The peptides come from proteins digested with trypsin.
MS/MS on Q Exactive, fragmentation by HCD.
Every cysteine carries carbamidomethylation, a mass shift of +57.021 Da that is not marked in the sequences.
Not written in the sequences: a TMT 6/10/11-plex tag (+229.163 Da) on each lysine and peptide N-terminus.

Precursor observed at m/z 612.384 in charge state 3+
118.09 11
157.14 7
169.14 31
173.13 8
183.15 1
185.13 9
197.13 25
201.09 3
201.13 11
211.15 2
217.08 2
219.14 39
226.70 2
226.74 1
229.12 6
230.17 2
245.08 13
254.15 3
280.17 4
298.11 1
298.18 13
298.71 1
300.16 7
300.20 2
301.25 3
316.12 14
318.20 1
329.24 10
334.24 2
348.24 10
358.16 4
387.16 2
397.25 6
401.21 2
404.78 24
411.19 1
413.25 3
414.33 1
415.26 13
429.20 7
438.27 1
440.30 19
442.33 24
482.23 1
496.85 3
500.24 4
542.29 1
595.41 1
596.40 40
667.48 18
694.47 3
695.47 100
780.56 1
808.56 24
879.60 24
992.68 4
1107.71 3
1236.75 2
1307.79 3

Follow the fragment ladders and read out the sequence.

At charge 3+, a precursor m/z of 612.384 gives a neutral mass of 1834.130 Da.

y series, C-terminal end first, starting from the mass of water plus a proton (19.018):
y1 118.09: +99.07 = V
y2 219.14: +101.05 = T
y3 318.20: +99.06 = V
y4 415.26: +97.06 = P
Remainder from the last y ion to MH+: 1419.88 = an unresolved gap

The b ions, taken from the N-terminus, build up from a proton (1.007):
b1 329.24: +328.23 = V with the terminal +229.16
b2 442.33: +113.09 = L/I
b4 596.40: +154.07 = a gap that could be G + P
b5 695.47: +99.07 = V
b6 808.56: +113.09 = L/I
b7 879.60: +71.04 = A
b8 992.68: +113.08 = L/I
b9 1107.71: +115.03 = D
b10 1236.75: +129.04 = E
b11 1307.79: +71.04 = A

Between the cleavages of b 1307.79 and y 415.26, by the precursor mass: 113.09 = L/I

Putting the steps together: VL[154.07 Da]VLALDEALPVTV. This is not a full sequence. L is written for L/I.

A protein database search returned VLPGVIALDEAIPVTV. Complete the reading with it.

154.07: PG, 154.074 by calculation
The peptide's calculated mass is 1834.102 Da.

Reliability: 99%
Fragment annotation: 695.47 (b(5)), 596.40 (b(4)), 219.14 (y(2)), 169.14 (internal-PV-CO), 197.13 (internal-PV), 442.33 (b(2)), 808.56 (b(6)), 879.60 (b(7)), 667.48 (a(5)), 316.12 (internal-DEA), 298.18 (internal-PVT), 415.26 (y(4)), 245.08 (internal-DE), 118.09 (y(1)), 201.13 (y(2)-H2O), 329.24 (b(1)), 185.13 (internal-IA), 429.20 (internal-ALDE), 300.16 (internal-ALD), 157.14 (internal-IA-CO), 229.12 (internal-LD), 397.25 (y(4)-H2O), 280.17 (internal-PVT-H2O), 992.68 (b(8)), 358.16 (internal-LDE), 413.25 (internal-IALD), 1107.71 (b(9)), 1307.79 (b(11)), 254.15 (internal-PGV), 301.25 (a(1)), 201.09 (internal-EA), 1236.75 (b(10)), 230.17 (tag ion), 211.15 (internal-LP), 217.08 (internal-DE-CO), 300.20 (y(3)-H2O), 414.33 (a(2)), 780.56 (a(6)), 318.20 (y(3)), 298.11 (internal-DEA-H2O), 438.27 (internal-PGVIA), 183.15 (internal-LP-CO)